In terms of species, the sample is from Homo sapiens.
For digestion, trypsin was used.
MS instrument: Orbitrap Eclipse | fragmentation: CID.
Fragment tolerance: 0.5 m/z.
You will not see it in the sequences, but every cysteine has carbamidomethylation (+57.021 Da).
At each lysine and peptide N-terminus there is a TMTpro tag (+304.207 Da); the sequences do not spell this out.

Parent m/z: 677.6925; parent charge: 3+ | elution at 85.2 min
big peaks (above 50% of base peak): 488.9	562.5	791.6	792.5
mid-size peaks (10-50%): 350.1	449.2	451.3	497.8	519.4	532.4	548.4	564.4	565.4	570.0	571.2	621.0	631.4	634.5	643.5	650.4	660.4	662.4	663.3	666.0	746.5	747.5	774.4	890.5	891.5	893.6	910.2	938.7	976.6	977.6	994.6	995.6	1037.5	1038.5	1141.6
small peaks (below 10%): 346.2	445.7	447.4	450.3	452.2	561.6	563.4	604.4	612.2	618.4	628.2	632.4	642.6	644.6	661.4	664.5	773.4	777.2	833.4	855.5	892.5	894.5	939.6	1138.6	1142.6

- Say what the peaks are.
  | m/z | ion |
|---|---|
| 350.1 | y3 |
| 449.2 | y4 |
| 548.4 | y5 |
| 662.4 | y6 |
| 890.5 | y8 |
| 445.7 | y8^2 |
| 1037.5 | y9 |
| 519.4 | y9^2 |
| 1138.6 | y10 |
| 570.0 | y10^2 |
| 643.5 | y11^2 |
| 532.4 | b2 |
| 631.4 | b3 |
| 746.5 | b4 |
| 893.6 | b5 |
| 447.4 | b5^2 |
| 994.6 | b6 |
| 497.8 | b6^2 |
| 1141.6 | b7 |
| 621.0 | b8^2 |
| 910.2 | b13^2 |
| 938.7 | b14^2 |
| 773.4 | y7-H2O |
| 634.5 | y11-H2O^2 |
| 976.6 | b6-H2O |
| 562.5 | b7-H2O^2 |
| 791.6 | y7 or b11^2 |
| 450.3 | y4+i |
| 632.4 | b3+i |
| 663.3 | y6+i |
| 747.5 | b4+i |
| 891.5 | y8+i |
| 894.5 | b5+i |
| 995.6 | b6+i |
| 1038.5 | y9+i |
| 1142.6 | b7+i |

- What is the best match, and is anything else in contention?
  NLVDFTFVENVVHGH
Certainty: 99%

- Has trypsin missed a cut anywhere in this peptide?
  No site was missed.

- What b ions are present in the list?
  b2, b3, b4, b5, b6, b7, b8, b13 and b14.

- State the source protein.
  Sterol-4-alpha-carboxylate 3-dehydrogenase, decarboxylating (NSDHL, Q15738), residues 233 to 247.

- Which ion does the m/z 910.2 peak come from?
  Assignment for m/z 910.2: b13^2, i.e. the first 13 residues (NLVDFTFVENVVH), charge 2+.